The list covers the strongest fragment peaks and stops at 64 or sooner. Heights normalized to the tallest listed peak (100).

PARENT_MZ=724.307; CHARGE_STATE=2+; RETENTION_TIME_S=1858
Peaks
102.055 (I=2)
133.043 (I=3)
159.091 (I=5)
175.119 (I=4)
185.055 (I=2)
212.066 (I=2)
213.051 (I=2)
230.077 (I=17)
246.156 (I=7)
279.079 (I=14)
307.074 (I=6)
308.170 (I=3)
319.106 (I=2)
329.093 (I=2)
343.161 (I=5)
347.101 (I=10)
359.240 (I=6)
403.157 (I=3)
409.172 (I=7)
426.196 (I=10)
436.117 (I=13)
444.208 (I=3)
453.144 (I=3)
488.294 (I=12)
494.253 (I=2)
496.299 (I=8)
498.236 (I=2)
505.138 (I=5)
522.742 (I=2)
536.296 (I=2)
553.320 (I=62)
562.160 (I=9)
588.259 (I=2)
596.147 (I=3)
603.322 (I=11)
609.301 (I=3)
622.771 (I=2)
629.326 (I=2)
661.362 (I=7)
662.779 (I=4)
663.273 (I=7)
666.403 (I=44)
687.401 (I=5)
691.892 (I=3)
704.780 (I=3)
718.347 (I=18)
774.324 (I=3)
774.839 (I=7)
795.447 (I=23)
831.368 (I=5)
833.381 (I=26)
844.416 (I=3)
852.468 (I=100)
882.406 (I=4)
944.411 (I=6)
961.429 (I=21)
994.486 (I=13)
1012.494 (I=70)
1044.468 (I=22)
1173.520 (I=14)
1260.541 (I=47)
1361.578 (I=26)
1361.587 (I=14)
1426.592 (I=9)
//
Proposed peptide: C[Pyro-carbamidomethyl]YEC[Carbamidomethyl]GEIGHIAR (75%); anything else (25%)
Neutral mass: 1446.599 Da
Peak annotations: {"852.468": "y8", "1012.494": "y9", "553.320": "y5", "666.403": "y6", "795.447": "y7", "279.079": "a2", "436.117": "b3", "994.486": "y9-H2O", "347.101": "internal EC[Carbamidomethyl]G", "496.299": "y4", "246.156": "y2", "307.074": "b2", "359.240": "y3", "175.119": "y1", "596.147": "b4", "453.144": "internal YEC[Carbamidomethyl]", "133.043": "immonium C(cam)", "308.170": "internal IGH", "498.236": "y9-NH3(2+)", "536.296": "y5-NH3", "102.055": "immonium E", "329.093": "internal EC[Carbamidomethyl]G-H2O"}

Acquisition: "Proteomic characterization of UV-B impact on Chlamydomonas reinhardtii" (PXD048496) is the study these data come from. Taxonomy: Chlamydomonas reinhardtii. The sample: material: cells, membrane-enriched pellet; treatment: control (UV-B blocked); time: 16 h; medium: High Salt Medium. Digestion enzyme: trypsin. MS used: Q Exactive HF.